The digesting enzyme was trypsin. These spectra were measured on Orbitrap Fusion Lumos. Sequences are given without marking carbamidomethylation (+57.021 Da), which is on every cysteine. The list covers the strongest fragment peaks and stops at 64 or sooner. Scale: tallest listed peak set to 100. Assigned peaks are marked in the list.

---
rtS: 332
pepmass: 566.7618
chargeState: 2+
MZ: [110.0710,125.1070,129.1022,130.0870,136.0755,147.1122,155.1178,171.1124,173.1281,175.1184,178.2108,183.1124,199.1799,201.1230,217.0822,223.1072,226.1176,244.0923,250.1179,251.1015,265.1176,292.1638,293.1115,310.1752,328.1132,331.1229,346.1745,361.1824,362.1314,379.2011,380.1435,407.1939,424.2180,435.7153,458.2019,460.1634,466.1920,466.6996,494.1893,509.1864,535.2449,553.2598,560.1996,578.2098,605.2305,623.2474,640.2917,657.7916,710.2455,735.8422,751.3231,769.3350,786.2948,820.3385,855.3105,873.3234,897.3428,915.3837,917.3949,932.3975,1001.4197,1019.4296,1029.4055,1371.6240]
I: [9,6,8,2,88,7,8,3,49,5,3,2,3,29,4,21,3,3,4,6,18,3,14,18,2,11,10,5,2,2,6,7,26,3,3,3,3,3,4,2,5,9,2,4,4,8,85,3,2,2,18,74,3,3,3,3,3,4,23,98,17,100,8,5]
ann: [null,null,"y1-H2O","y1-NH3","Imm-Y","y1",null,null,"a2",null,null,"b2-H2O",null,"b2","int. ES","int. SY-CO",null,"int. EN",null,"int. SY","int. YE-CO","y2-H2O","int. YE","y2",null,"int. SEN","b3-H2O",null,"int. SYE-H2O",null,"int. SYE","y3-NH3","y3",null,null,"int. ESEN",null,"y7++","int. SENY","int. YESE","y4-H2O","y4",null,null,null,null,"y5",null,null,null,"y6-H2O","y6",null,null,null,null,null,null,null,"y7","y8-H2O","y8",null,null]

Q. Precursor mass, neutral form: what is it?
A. 1131.509 Da, i.e. (m/z − 1.00728) × 2.

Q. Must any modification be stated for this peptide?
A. Nope.

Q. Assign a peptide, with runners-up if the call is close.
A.
- LSYESENYK, 99%
Looks chimeric with: TPQAFVHPSEQDGER (3+, m/z 566.60): y1 175.1184, y3 361.1824, y7 820.3385, y8 917.3949, y12 1371.6240